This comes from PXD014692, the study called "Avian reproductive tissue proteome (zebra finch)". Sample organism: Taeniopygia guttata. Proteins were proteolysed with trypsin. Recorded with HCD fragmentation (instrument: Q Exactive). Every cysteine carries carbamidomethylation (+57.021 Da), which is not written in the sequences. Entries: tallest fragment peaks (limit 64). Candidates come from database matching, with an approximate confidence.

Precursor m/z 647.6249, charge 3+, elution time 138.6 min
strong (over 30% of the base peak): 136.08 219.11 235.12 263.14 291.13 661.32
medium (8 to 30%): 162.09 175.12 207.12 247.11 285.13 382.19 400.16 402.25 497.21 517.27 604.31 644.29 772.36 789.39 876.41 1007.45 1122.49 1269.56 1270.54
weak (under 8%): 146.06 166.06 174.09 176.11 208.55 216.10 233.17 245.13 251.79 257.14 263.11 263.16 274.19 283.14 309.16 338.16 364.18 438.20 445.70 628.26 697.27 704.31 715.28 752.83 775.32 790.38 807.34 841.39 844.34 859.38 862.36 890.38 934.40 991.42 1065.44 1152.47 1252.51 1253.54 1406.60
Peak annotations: y1 +R = 175.12; y2 +V = 274.19; y3 +Q = 402.25; y4 +D = 517.27; y5 +S = 604.31; y6 +G = 661.32; y7 +Q = 789.39; y8 +S = 876.41; y9 +M = 1007.45; y10 +D = 1122.49; y11 +F = 1269.56; y12 +H = 1406.60; b2 +[Delta:H(2)C(2)]-TY = 291.13; b3 +F = 438.20; b7 = 934.40; b8 +M = 1065.44; b9 +S = 1152.47; y6-NH3 = 644.29; y7-NH3 = 772.36; y8-NH3 = 859.38; y11-NH3 = 1252.51; a2 = 263.14; int. PH-CO = 207.12; int. SQ = 216.10; int. PH = 235.12; int. FP = 245.13; int. HF-CO = 257.14; int. HF = 285.13; int. FPH = 382.19; int. HFD = 400.16; int. PHFD = 497.21; int. PHFDMS = 715.28; imm Y = 136.08
Candidate sequences:
#1 [Delta:H(2)C(2)]-TYFPHFDMSQGSDQVR, probability 85%
Theoretical neutral mass: 1939.8523 Da; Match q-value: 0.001; Protein match: Hemoglobin alpha, subunit D (HBAD, A0A674HCY7); Protein positions: 41-56; Species: Taeniopygia guttata; Neutral mass: 1939.853 Da